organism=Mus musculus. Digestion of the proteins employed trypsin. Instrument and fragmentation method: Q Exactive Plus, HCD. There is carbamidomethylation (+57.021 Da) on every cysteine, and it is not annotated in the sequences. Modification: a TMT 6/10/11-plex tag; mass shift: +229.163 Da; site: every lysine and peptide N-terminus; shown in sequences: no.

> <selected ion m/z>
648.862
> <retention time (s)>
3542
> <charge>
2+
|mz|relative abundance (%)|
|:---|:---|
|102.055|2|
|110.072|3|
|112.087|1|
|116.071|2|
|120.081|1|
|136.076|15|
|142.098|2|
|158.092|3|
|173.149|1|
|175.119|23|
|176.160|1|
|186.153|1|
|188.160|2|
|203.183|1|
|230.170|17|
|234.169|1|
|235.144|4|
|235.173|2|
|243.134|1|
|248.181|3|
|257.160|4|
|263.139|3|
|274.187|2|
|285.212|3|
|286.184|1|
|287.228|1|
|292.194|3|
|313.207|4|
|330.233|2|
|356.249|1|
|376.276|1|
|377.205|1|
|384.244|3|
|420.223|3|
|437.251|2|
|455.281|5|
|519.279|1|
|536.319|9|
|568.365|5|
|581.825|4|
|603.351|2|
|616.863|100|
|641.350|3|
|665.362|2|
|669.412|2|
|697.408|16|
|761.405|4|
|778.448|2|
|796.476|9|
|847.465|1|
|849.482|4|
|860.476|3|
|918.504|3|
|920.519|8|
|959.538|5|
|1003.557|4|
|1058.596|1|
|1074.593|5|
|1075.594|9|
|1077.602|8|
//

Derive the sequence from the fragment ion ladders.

Precursor m/z 648.862 at 2+ works out to 1295.709 Da neutral mass.

y series read C-terminus first; origin at water plus a proton (19.018):
y1 175.119: +156.101 = R
y2 274.187: +99.068 = V
y3 437.251: +163.064 = Y
y4 536.319: +99.068 = V
y5 665.362: +129.043 = E
y6 778.448: +113.086 = L/I
y7 849.482: +71.034 = A
y8 920.519: +71.037 = A
Final y -> MH+: 376.20 = M(+15.99) with the terminal +229.16

Reading from the N-terminal end, the b series starts at a proton (1.007):
b1 377.205: +376.198 = M(+15.99) with the terminal +229.16
b3 519.279: +142.074 = a gap consistent with A + A
b5 761.405: +242.126 = tentatively E + L/I, order unknown
b6 860.476: +99.071 = V
End of the b ladder to MH+ - H2O: 418.23 = an unassigned stretch

Answer: the peptide is M[+15.9949]AALEVYVR, with calculated mass 1295.711 Da. These steps cannot tell L from I.

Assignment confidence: 0.99
Ion assignments:
| m/z | ion |
|---|---|
| 102.055 | immonium E |
| 112.087 | immonium R-NH3 |
| 136.076 | immonium Y |
| 158.092 | y1-NH3+ |
| 175.119 | y1+ |
| 230.170 | whole tag |
| 257.160 | y2-NH3+ |
| 274.187 | y2+ |
| 377.205 | b1+ |
| 384.244 | b2-CH4SO+ |
| 420.223 | y3-NH3+ |
| 437.251 | y3+ |
| 455.281 | b3-CH4SO+ |
| 519.279 | b3+ |
| 536.319 | y4+ |
| 568.365 | b4-CH4SO+ |
| 616.863 | precursor-CH4SO++ |
| 665.362 | y5+ |
| 697.408 | b5-CH4SO+ |
| 761.405 | b5+ |
| 778.448 | y6+ |
| 796.476 | b6-CH4SO+ |
| 849.482 | y7+ |
| 860.476 | b6+ |
| 920.519 | y8+ |
| 959.538 | b7-CH4SO+ |